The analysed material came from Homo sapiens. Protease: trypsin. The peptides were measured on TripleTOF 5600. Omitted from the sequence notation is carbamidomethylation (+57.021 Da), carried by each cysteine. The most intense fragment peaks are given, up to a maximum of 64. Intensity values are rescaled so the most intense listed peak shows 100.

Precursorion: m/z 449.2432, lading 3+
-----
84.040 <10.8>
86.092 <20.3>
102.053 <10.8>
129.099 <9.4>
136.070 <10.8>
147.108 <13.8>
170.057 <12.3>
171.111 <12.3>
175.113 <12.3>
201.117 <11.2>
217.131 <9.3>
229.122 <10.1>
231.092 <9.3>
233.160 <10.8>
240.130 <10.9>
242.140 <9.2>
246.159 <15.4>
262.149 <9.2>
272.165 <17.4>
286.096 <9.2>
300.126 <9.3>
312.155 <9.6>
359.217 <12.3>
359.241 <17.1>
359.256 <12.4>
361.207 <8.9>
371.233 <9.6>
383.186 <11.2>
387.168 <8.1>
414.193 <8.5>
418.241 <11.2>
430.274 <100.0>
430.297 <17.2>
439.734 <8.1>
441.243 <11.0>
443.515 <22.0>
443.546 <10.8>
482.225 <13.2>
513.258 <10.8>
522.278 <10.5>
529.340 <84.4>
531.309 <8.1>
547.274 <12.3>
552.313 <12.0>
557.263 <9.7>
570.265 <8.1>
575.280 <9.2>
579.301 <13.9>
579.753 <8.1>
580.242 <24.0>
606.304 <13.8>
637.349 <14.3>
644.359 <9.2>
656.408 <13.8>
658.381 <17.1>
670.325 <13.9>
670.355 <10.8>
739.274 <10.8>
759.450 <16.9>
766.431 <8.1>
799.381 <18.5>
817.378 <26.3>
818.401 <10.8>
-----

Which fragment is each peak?
246.159: y(2)+, 359.241: y(3)+, 430.274: y(4)+, 529.340: y(5)+, 658.381: y(6)+, 759.450: y(7)+, 171.111: b(2)+, 371.233: b(4)+, 817.378: b(8)+, 579.301: y(11)-H2O++, 670.325: b(7)-H2O+, 799.381: b(8)-H2O+, 102.053: E immonium

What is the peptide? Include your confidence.
VALSSETEVALAR (very strong)

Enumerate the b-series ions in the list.
b2, b4 and b8.

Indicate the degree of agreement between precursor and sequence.
Theoretical m/z 449.2489; mass error -12.7 ppm.

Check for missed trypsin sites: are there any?
Count: 0.

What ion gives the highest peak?
The peak at m/z 430.274 comes from y(4)+, that is, the last 4 residues (ALAR), charge 1+.